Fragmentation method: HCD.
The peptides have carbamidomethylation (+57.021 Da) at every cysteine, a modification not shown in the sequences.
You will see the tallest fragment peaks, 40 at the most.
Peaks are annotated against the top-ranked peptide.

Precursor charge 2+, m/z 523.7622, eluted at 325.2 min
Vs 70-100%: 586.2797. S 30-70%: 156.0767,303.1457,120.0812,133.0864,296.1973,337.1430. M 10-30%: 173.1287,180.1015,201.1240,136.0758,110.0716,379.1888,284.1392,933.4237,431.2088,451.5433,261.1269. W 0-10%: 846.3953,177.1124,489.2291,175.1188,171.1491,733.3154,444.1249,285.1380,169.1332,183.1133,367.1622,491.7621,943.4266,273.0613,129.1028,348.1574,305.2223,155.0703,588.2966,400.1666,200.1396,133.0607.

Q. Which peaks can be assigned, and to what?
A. 156.0767 (y1) | 303.1457 (y2) | 489.2291 (y3) | 586.2797 (y4) | 733.3154 (y5) | 367.1622 (y5^2+) | 846.3953 (y6) | 933.4237 (y7) | 201.1240 (b2) | 285.1380 (y2-H2O) | 183.1133 (b2-H2O) | 296.1973 (b3-H2O) | 173.1287 (a2) | 491.7621 (prec-CH4SO^2+) | 261.1269 (internal-LM(ox)) | 284.1392 (internal-PW) | 348.1574 (internal-SLM(ox)) | 431.2088 (internal-PWF) | 110.0716 (immonium H) | 120.0812 (immonium F)

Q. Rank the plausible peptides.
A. LSLM(ox)PWFH
Assignment confidence: 0.99

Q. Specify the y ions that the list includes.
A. y1, y2, y3, y4, y5, y6 and y7.

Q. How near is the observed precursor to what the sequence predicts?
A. Taking 523.7600 as the calculated m/z, the error equals +4.1 ppm.

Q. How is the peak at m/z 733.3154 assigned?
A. The peak at m/z 733.3154 comes from y5, that is, the last 5 residues (MPWFH), charge 1+.